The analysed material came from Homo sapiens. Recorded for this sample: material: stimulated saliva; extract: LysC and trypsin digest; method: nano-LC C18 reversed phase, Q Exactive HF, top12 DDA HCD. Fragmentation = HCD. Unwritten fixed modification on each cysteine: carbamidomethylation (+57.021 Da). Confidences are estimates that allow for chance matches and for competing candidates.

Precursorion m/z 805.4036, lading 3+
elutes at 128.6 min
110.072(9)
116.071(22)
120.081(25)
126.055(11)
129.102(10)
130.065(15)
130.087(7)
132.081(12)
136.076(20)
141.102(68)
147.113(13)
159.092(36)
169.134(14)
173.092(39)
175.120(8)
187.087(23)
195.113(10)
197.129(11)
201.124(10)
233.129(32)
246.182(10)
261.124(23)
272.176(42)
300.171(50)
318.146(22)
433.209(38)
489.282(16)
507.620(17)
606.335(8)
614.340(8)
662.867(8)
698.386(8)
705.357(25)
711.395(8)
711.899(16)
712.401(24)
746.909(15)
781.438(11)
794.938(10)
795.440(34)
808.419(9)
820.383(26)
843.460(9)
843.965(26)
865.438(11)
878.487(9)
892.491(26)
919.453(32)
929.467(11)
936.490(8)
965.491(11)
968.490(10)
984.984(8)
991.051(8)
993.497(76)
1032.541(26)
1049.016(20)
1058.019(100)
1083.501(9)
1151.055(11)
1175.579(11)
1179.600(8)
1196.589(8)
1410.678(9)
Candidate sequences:
#1 LWEGAQNGRCPLLVDSEGWVK | 99%
Mods: only the fixed ones
Explained intensity: 43%
Bond coverage: 13 of 20
Measured neutral mass: 2413.189 Da
What each peak is:
110.072(9) ?
116.071(22) ?
120.081(25) ?
126.055(11) ?
129.102(10) y1-18
130.065(15) ?
130.087(7) y1-17
132.081(12) ?
136.076(20) ?
141.102(68) ?
147.113(13) y1
159.092(36) imm(W)
169.134(14) ?
173.092(39) ?
175.120(8) ?
187.087(23) ?
195.113(10) ?
197.129(11) ?
201.124(10) ?
233.129(32) ?
246.182(10) y2
261.124(23) ?
272.176(42) a2
300.171(50) b2
318.146(22) ?
433.209(38) ?
489.282(16) y4
507.620(17) ?
606.335(8) ?
614.340(8) ?
662.867(8) ?
698.386(8) ?
705.357(25) y6
711.395(8) ?
711.899(16) ?
712.401(24) ?
746.909(15) ?
781.438(11) ?
794.938(10) ?
795.440(34) ?
808.419(9) y14(2+)
820.383(26) y7
843.460(9) ?
843.965(26) ?
865.438(11) y15(2+)
878.487(9) ?
892.491(26) ?
919.453(32) y8
929.467(11) y16(2+)
936.490(8) ?
965.491(11) ?
968.490(10) ?
984.984(8) y18-17(2+)
991.051(8) ?
993.497(76) y18(2+)
1032.541(26) y9
1049.016(20) y19-18(2+)
1058.019(100) y19(2+)
1083.501(9) ?
1151.055(11) y20(2+)
1175.579(11) ?
1179.600(8) ?
1196.589(8) ?
1410.678(9) ?